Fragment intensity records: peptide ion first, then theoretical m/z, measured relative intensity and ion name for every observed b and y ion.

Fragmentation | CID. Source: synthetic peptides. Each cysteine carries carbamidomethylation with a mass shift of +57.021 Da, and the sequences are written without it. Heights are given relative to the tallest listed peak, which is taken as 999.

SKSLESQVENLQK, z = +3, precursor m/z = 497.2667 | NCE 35
216.134,38 "b2"
275.171,19 "y2"
303.166,38 "b3"
316.666,19 "b6^2"
365.708,77 "y6^2"
380.695,96 "b7^2"
416.250,77 "b4"
430.230,230 "b8^2"
473.254,77 "y8^2"
502.298,38 "y4"
537.775,19 "y9^2"
545.293,77 "b5"
594.317,999 "y10^2"
608.314,58 "b11^2"
631.341,230 "y5"
632.325,96 "b6"
637.833,77 "y11^2"
672.344,211 "b12^2"
730.409,135 "y6"
760.384,58 "b7"

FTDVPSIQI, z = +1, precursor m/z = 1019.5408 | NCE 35
373.245,10 "y3"
463.219,30 "b4"
557.329,999 "y5"
560.271,10 "b5"
647.304,20 "b6"
656.398,50 "y6"
760.388,350 "b7"
771.425,30 "y7"
888.446,250 "b8"

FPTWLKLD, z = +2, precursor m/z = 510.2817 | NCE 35
245.128,180 "b2"
247.129,70 "y2"
337.697,40 "y5^2"
346.176,60 "b3"
375.224,110 "y3"
387.221,20 "b6^2"
388.221,100 "y6^2"
436.747,999 "y7^2"
443.763,200 "b7^2"
488.308,370 "y4"
532.255,30 "b4"
645.340,60 "b5"
674.387,270 "y5"
773.434,140 "b6"
775.435,470 "y6"
872.488,100 "y7"
886.519,40 "b7"

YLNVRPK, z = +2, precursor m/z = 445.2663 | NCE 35
244.166,60 "y2"
250.171,70 "y4^2"
277.155,180 "b2"
307.193,60 "y5^2"
363.735,130 "y6^2"
372.214,10 "b6^2"
391.198,70 "b3"
400.267,120 "y3"
490.266,20 "b4"
499.335,150 "y4"
613.378,999 "y5"
646.367,110 "b5"
726.462,80 "y6"

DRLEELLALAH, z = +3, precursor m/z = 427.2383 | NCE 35
156.077,26 "y1"
170.603,13 "y3^2"
206.121,64 "y4^2"
227.114,128 "y2"
257.635,13 "b4^2"
262.663,295 "y5^2"
272.135,26 "b2"
319.205,77 "y6^2"
322.156,51 "b5^2"
340.198,346 "y3"
378.698,320 "b6^2"
383.727,128 "y7^2"
385.219,64 "b3"
411.235,999 "y4"
435.240,397 "b7^2"
448.248,13 "y8^2"
470.759,384 "b8^2"
504.790,13 "y9^2"
514.262,205 "b4"
524.319,371 "y5"
527.301,166 "b9^2"
562.819,51 "b10^2"
637.403,38 "y6"
643.305,205 "b5"
756.389,423 "b6"
869.473,26 "b7"

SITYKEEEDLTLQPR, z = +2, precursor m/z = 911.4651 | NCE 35
272.172,90 "y2"
302.171,30 "b3"
400.230,190 "y3"
421.740,20 "y7^2"
465.234,20 "b4"
513.314,130 "y4"
593.329,30 "b5"
614.362,350 "y5"
615.304,80 "y10^2"
679.352,210 "y11^2"
722.372,170 "b6"
727.446,569 "y6"
760.883,220 "y12^2"
811.407,470 "y13^2"
824.409,20 "b14^2"
842.473,370 "y7"
851.415,120 "b7"
867.949,20 "y14^2"
971.516,330 "y8"
980.457,110 "b8"
1095.484,250 "b9"
1100.558,579 "y9"
1208.568,100 "b10"
1229.601,999 "y10"
1309.616,60 "b11"
1357.696,280 "y11"
1422.700,140 "b12"
1520.759,70 "y12"
1550.758,200 "b13"
1621.807,50 "y13"

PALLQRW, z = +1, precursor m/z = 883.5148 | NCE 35
282.181,210 "b3"
361.198,50 "y2"
395.265,180 "b4"
489.257,70 "y3"
523.324,240 "b5"
602.341,60 "y4"
679.425,999 "b6"
715.425,60 "y5"
786.462,40 "y6"

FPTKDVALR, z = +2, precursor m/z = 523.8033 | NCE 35
175.119,97 "y1"
245.128,73 "b2"
288.203,49 "y2"
346.176,61 "b3"
351.219,49 "y6^2"
359.240,73 "y3"
401.743,244 "y7^2"
436.747,24 "b8^2"
450.269,999 "y8^2"
458.309,317 "y4"
474.271,97 "b4"
573.336,402 "y5"
589.298,85 "b5"
688.366,24 "b6"
701.430,231 "y6"
759.404,24 "b7"
802.478,329 "y7"
872.488,73 "b8"
899.531,37 "y8"